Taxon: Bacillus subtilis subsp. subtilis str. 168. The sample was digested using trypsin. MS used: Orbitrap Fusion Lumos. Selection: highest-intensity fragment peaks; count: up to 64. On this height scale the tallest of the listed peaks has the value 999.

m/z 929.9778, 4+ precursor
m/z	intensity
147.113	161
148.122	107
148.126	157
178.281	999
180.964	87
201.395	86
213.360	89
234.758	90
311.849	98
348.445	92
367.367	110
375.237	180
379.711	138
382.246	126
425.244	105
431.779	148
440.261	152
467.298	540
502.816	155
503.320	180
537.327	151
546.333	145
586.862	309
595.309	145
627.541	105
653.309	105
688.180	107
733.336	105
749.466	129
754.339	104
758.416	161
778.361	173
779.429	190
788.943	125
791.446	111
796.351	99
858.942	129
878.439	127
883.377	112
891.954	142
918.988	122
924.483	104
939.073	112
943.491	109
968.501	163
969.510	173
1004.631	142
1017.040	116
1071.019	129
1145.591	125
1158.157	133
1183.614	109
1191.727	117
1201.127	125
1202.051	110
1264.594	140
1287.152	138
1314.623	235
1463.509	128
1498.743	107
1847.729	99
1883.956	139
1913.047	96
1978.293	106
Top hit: RSPVPIVLAASVEEQEETPSVAIDYEQAIYDAVK
Probability correct: 0.90
Modified residues: none
Monoisotopic mass: 3715.8833 Da
Error: -0.3 ppm
Explained intensity: 39%
Bonds covered: 15 of 33
Source protein: Catabolite control protein A (ccpA, P25144)
Protein positions: 138-171
Protein's organism: Bacillus subtilis
Precursor neutral mass: 3715.882 Da
Order not shown by the fragments: R1-V4, P5-V7, V12-Q15, E16-T18, S20-V21, D24-Q27, A28-I29, Y30-V33
Fragment ions: y1 at 147.113 | y5 at 595.309 | y7 at 779.429 | y11 at 1314.623 | y13 at 1498.743 | y19++ at 1071.019 | b4 at 440.261 | b7 at 749.466 | b7++ at 375.237 | b8++ at 431.779 | b9++ at 467.298 | b10 at 1004.631 | b10++ at 502.816 | b11++ at 546.333 | b15++ at 788.943 | b18++ at 968.501 | b19++ at 1017.040 | b22++ at 1145.591 | b11-H2O++ at 537.327 | b12-H2O++ at 586.862 | b10++ 13C at 503.320